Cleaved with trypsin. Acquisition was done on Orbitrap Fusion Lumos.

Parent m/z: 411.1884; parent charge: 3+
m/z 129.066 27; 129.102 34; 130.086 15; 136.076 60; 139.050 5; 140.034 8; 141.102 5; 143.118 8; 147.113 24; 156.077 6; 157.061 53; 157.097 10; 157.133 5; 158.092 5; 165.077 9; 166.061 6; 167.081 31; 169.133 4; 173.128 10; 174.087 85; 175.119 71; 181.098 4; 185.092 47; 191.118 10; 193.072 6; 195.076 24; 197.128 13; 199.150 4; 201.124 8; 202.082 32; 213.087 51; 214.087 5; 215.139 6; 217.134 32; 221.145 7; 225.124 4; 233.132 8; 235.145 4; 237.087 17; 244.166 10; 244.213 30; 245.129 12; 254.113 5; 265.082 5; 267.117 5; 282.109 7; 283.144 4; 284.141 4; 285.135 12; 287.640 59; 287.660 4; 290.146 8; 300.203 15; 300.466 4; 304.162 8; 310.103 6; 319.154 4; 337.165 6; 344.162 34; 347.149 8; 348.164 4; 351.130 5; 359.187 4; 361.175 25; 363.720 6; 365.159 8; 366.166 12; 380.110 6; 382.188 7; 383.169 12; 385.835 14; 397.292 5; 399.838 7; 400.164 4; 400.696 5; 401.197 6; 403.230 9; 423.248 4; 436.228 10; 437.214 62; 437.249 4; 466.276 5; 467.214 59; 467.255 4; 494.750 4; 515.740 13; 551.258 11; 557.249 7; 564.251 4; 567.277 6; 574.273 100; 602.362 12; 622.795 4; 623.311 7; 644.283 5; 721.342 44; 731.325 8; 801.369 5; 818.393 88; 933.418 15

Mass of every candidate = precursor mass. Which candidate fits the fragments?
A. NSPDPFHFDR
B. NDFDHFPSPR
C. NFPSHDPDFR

NSPDPFHFDR, option A.

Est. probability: 0.99
Peaks accounted for:
y4 574.273
y6 818.393
a2 174.087
y1 175.119
y3 437.214
y7++ 467.214
y4++ 287.640
int(PD) 213.087
int(SP) 185.092
y5 721.342
y8+++ 344.162
int(PF-CO) 217.134
b2 202.082
int(SP-H2O) 167.081
y5++ 361.175
y7 933.418
y8++ 515.740
int(PF) 245.129
int(FH) 285.135
int(SP-CO) 157.097
y2 290.146
b3-NH3 282.109
int(PFH) 382.188
y4-NH3 557.249
y1-NH3 158.092
y6-H2O++ 400.696
int(PFHFD) 644.283
y6-NH3 801.369
int(HFD) 400.164